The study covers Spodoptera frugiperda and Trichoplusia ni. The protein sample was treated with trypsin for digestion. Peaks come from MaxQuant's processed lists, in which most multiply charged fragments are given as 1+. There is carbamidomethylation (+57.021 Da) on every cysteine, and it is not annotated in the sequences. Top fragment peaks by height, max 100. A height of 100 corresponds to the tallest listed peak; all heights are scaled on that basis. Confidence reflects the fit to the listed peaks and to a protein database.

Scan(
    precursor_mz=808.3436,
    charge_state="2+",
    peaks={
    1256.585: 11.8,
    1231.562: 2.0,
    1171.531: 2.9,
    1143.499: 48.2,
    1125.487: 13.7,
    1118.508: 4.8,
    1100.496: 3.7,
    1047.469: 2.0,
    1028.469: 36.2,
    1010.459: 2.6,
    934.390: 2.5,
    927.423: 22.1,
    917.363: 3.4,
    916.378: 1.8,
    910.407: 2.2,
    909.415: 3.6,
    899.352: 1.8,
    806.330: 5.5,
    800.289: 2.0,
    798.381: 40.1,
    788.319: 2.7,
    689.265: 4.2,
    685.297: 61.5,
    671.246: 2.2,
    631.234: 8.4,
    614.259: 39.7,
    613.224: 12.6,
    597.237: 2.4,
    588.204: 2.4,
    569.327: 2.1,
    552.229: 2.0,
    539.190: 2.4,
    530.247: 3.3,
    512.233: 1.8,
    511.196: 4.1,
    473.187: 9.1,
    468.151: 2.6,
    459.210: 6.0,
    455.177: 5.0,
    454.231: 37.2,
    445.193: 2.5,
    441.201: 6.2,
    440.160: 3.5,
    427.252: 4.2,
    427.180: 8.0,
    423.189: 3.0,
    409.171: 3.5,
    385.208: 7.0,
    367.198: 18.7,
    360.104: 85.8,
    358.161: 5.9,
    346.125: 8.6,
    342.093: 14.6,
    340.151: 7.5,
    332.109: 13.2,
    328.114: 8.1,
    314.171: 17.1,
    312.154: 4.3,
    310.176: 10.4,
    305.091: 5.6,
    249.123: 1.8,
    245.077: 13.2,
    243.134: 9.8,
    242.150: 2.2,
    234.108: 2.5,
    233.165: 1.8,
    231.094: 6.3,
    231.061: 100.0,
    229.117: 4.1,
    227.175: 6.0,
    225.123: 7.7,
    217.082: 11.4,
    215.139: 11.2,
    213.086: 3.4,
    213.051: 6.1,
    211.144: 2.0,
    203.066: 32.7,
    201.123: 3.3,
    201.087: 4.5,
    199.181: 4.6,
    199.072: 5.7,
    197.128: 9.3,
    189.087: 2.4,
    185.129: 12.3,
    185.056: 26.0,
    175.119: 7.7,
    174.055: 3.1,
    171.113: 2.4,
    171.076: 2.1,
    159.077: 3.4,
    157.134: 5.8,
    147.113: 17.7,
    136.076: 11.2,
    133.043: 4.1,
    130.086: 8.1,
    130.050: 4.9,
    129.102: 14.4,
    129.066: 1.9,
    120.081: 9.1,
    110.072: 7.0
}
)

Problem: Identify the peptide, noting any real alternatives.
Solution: {"DDELDTEIACSGYK": 0.99}

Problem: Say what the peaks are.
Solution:
ion	m/z
b2+	231.061
b3+	360.104
y6+	685.297
y10+	1143.499
y7+	798.381
y5+	614.259
y4+	454.231
y9+	1028.469
a2+	203.066
y8+	927.423
y3+	367.198
y1+	147.113
internal EIA	314.171
b3-H2O+	342.093
y1-H2O+	129.102
y10-H2O+	1125.487
internal DE	245.077
a3+	332.109
internal IA	185.129
y11+	1256.585
internal DT	217.082
imm. Y	136.076
internal EL-CO	215.139
y2+	310.176
internal EL	243.134
b4+	473.187
internal DTE	346.125
y1-NH3+	130.086
internal DTE-H2O	328.114
internal EL-H2O	225.123
internal DEL-H2O	340.151
b2-H2O+	213.051
internal ELDT	459.210
internal DEL	358.161
internal IA-CO	157.134
internal DT-H2O	199.072
internal CSG	305.091
b4-H2O+	455.177
b6+	689.265
imm. C(cam)	133.043
internal LD	229.117
y8-H2O+	909.415
internal LD-CO	201.123
y9-H2O+	1010.459
internal CSGY	468.151
a4+	445.193
y5-NH3+	597.237
internal DT-CO	189.087
b6-H2O+	671.246
b7-H2O+	800.289

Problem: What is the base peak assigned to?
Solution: At m/z 231.061: b2+, corresponding to the first 2 residues (DD), charge 1+.

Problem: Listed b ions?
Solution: b2, b3, b4 and b6.